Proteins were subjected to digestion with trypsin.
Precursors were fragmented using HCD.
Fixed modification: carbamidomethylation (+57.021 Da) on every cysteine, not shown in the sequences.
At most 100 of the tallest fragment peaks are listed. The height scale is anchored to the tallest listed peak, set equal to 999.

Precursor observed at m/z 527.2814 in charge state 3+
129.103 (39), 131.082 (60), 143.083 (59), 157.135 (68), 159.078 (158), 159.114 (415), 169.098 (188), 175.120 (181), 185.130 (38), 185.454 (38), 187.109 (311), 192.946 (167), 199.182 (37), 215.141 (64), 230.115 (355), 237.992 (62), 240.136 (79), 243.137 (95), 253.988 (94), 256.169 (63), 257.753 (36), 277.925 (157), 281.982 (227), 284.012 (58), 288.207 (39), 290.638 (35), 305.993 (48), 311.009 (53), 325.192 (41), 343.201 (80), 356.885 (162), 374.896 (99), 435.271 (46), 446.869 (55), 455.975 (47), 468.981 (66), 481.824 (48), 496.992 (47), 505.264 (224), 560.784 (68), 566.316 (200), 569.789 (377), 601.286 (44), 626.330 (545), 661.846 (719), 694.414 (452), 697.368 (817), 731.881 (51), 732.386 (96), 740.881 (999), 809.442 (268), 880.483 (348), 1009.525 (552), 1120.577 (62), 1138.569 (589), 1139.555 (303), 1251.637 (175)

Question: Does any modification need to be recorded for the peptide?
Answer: Nope.

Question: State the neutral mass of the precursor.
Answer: 1578.822 Da, found by subtracting 1.00728 from the m/z and multiplying the difference by 3.

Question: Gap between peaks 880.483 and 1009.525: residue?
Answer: It works out to 129.042, which fits glutamate (E) (residue mass 129.043).

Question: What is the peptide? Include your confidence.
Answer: VSAALEEADKMFLR
Confidence in the match: firm

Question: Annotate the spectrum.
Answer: 740.881 is y13^2 | 697.368 is y12^2 | 661.846 is y11^2 | 1138.569 is y9 | 1009.525 is y8 | 626.330 is y10^2 | 694.414 is y5 | 159.114 is a2 | 569.789 is y9^2 | 230.115 is int SAA | 880.483 is y7 | 187.109 is b2 | 809.442 is y6 | 505.264 is y8^2 | 566.316 is y4 | 169.098 is b2-H2O | 175.120 is y1 | 1251.637 is y10 | 159.078 is int SA | 243.137 is int LE | 343.201 is int SAAL | 240.136 is b3-H2O | 560.784 is y9-H2O^2 | 157.135 is int AL-CO | 215.141 is int LE-CO | 256.169 is int AAL | 131.082 is int SA-CO | 143.083 is int AA | 731.881 is y13-H2O^2 | 435.271 is y3 | 288.207 is y2 | 185.130 is int AL